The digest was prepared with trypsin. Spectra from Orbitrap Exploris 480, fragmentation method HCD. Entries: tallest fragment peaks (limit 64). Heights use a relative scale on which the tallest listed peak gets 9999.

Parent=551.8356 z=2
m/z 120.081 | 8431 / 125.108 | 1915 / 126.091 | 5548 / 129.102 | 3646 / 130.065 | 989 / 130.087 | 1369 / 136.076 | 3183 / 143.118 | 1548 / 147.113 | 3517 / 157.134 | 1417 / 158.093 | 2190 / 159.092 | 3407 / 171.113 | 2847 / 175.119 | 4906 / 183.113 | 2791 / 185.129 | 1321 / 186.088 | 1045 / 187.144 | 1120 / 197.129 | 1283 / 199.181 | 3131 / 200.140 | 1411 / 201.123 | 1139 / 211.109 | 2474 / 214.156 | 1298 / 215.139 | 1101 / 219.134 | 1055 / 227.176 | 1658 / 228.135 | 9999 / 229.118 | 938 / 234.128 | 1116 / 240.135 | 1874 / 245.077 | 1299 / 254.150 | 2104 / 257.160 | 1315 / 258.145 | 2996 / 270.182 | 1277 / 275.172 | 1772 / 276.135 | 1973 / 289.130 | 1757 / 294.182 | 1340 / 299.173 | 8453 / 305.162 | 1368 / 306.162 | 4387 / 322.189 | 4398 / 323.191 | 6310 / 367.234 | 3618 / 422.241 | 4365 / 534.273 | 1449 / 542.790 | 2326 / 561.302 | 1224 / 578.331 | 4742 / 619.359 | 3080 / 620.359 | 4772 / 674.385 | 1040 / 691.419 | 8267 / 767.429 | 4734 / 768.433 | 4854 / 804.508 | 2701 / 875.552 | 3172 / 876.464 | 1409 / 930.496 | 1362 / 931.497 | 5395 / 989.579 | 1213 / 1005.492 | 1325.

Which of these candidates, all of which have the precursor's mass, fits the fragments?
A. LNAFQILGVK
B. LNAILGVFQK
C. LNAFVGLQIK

LNAILGVFQK, option B.

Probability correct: 0.99
Identified fragments: y1 +K = 147.113, y2 +Q = 275.172, y3 +F = 422.241, y5 +GV = 578.331, y6 +L = 691.419, y7 +I = 804.508, y9 +NA = 989.579, b2 +LN = 228.135, b3 +A = 299.173, y1-H2O = 129.102, y1-NH3 = 130.087, y2-H2O = 257.160, y2-NH3 = 258.145, y5-NH3 = 561.302, y6-NH3 = 674.385, b2-NH3 = 211.109, a2 = 200.140, internal LGV = 270.182, imm. F = 120.081